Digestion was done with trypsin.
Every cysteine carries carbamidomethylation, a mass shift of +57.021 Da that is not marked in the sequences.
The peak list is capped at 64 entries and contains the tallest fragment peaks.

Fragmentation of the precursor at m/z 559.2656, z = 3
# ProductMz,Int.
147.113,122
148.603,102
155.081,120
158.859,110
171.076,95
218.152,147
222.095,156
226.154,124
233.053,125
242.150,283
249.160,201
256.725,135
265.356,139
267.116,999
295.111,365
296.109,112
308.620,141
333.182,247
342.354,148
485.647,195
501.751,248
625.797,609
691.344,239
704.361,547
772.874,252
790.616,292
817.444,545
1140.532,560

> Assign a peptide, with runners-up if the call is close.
{"MYLQCYINEKGEK": "very high, 99%"}

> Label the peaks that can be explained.
147.113 y1; 333.182 y3; 704.361 y6; 817.444 y7; 1140.532 y9; 691.344 y11++; 772.874 y12++; 295.111 b2; 625.797 y10-H2O++; 267.116 a2; 242.150 internal LQ

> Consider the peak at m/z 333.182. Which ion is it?
m/z 333.182, ion y3, the last 3 residues (GEK), charge 1+.